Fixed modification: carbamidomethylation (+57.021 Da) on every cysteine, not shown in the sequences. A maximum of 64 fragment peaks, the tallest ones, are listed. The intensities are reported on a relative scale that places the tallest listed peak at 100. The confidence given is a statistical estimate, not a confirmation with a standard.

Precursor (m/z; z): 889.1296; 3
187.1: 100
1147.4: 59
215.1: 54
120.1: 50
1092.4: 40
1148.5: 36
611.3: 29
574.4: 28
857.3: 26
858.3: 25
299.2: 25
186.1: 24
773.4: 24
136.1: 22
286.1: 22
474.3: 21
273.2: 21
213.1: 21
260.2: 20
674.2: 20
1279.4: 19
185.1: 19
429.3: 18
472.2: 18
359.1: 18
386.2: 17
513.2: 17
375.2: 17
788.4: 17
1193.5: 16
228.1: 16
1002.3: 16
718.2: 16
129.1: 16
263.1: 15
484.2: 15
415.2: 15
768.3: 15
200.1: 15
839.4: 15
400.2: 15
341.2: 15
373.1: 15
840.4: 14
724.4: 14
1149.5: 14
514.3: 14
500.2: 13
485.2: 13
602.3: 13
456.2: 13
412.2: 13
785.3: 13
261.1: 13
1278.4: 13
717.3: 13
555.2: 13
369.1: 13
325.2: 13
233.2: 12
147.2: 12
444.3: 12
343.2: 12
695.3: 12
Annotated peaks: [(187.1, "a2"), (1147.4, "y9"), (215.1, "b2"), (120.1, "Imm-F"), (1148.5, "y9 M+1"), (611.3, "y5"), (574.4, "y9++"), (136.1, "Imm-Y"), (286.1, "b3"), (474.3, "y4"), (513.2, "b5"), (375.2, "y3"), (768.3, "b8-NH3"), (400.2, "b4"), (724.4, "y6"), (456.2, "y4-H2O"), (785.3, "b8"), (147.2, "y1"), (444.3, "y7++")]
Candidate: TLANLSNALFDAGVMPYYLHVLDK
Probability correct: 99%
Theoretical neutral mass: 2664.3622 Da
Error: +1.8 ppm
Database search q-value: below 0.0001
Measured neutral mass: 2664.367 Da
Order taken from the database: T1-L2, S6-A8, L9-M15, P16-Y17, L22-D23

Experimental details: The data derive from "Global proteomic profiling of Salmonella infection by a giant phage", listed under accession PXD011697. Material from Salmonella phage SPN3US was analysed. The sample: material: cells; medium: M9CA medium with glucose. Proteins were subjected to digestion with trypsin. Recorded on Orbitrap Fusion Lumos. Fragments were measured at unit resolution, so match them within 0.5 m/z.